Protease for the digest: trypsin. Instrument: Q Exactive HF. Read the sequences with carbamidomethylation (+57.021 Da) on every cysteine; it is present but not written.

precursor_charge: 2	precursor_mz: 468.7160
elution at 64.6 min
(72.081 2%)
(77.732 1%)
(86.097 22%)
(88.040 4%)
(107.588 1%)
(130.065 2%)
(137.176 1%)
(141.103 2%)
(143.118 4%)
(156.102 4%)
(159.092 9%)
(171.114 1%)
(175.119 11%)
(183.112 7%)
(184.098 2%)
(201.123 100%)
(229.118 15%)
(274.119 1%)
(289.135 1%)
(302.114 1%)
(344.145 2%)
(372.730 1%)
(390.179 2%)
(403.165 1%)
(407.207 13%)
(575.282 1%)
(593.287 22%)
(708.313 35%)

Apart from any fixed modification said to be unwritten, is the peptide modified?
No modifications to list.

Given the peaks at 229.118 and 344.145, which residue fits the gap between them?
Delta = 115.027; match: aspartate (D) (residue mass 115.027).

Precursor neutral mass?
935.417 Da, found by subtracting 1.00728 from the m/z and multiplying the difference by 2.

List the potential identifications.
DLDWTMR [98%]

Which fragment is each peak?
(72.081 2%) [?]
(77.732 1%) [?]
(86.097 22%) [L/I immonium]
(88.040 4%) [a1]
(107.588 1%) [?]
(130.065 2%) [?]
(137.176 1%) [?]
(141.103 2%) [?]
(143.118 4%) [?]
(156.102 4%) [?]
(159.092 9%) [W immonium]
(171.114 1%) [?]
(175.119 11%) [y1]
(183.112 7%) [?]
(184.098 2%) [?]
(201.123 100%) [a2]
(229.118 15%) [b2]
(274.119 1%) [int. DW-CO]
(289.135 1%) [y2-NH3]
(302.114 1%) [int. DW]
(344.145 2%) [b3]
(372.730 1%) [?]
(390.179 2%) [y3-NH3]
(403.165 1%) [?]
(407.207 13%) [y3]
(575.282 1%) [?]
(593.287 22%) [y4]
(708.313 35%) [y5]

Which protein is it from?
UDP-glucose 4-epimerase (MLI01_29230, A0A4Y4B8C2, Microbacterium maritypicum), residues 301 to 307; number of other genes with the same peptide: 1.

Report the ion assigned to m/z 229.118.
m/z 229.118 corresponds to b2, i.e. the first 2 residues (DL), charge 1+.

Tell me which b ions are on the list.
b2 and b3.